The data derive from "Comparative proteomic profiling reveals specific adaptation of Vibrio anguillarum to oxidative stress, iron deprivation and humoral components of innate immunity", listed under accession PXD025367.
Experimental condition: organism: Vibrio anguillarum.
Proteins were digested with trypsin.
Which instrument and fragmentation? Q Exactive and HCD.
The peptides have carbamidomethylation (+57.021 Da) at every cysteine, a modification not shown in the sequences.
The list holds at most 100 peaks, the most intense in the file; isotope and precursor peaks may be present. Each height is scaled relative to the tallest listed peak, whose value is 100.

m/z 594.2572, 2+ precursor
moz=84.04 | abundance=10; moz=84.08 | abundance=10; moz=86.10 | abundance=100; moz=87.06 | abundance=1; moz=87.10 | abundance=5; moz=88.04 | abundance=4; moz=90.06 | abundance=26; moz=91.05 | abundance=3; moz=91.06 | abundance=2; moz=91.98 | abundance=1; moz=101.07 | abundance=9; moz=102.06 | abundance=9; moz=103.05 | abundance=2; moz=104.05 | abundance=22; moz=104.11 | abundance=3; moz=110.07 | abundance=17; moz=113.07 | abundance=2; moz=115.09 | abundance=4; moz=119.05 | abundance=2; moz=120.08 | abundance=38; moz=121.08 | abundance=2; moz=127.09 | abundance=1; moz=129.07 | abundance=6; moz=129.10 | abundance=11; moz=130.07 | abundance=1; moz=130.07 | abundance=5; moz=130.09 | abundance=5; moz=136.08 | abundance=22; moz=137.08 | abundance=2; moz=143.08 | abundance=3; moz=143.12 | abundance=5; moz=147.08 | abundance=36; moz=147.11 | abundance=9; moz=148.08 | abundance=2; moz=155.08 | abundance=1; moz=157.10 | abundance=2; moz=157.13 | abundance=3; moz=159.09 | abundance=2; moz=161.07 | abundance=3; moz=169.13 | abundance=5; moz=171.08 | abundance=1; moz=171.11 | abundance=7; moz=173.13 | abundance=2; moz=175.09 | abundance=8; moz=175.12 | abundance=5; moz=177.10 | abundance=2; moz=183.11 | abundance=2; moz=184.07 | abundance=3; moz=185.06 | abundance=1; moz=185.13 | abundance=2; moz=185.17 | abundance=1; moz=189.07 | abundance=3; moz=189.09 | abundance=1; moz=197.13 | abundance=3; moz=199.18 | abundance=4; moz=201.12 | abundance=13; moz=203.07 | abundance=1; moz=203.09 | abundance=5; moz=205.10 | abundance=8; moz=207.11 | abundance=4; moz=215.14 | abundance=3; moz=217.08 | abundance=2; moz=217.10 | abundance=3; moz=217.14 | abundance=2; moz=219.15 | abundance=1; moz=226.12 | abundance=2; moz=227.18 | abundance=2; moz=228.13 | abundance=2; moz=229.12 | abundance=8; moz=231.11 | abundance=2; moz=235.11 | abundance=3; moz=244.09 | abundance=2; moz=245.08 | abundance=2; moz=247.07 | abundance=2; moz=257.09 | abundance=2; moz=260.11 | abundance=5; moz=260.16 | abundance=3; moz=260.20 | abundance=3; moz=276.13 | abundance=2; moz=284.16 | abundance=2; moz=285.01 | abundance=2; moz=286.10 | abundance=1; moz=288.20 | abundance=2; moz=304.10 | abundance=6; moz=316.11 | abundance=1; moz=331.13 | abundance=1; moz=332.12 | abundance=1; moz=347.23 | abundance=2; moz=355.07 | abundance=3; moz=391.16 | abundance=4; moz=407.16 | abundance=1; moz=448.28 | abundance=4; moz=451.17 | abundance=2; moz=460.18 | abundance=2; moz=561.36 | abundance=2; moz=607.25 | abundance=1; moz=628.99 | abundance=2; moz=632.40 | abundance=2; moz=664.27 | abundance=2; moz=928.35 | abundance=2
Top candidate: FGADSFGMDLGA, probability 99%
Modifications: none; Calculated monoisotopic mass: 1186.4965 Da; Precursor error: +2.8 ppm; Bonds covered: 6 of 11; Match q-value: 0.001; Observed mass: 1186.500 Da; Cleavage: one end was not made by the enzyme; Order not shown by the fragments: F1-G2, S5-D9
Peak assignments:
86.10: L/I immonium
87.10: L/I immonium isotope
88.04: D immonium
90.06: y1
91.06: y1 isotope
104.05: M immonium
120.08: F immonium
121.08: F immonium isotope
129.07: y2-H2O
143.12: internal LG-CO
147.08: y2
148.08: y2 isotope
161.07: internal GM-CO
171.11: internal LG
177.10: a2
185.06: internal DS-H2O
189.07: internal GM
201.12: internal DL-CO
203.07: internal DS
205.10: b2
207.11: internal SF-CO
217.10: internal SF-H2O
229.12: internal DL
235.11: internal SF
244.09: internal GAD
247.07: internal MD
260.16: y3
276.13: b3
304.10: internal GMD
331.13: internal GADS
391.16: b4
407.16: internal DSFG
451.17: internal FGMD
460.18: b5-H2O
607.25: b6-H2O
664.27: b7-H2O
928.35: b9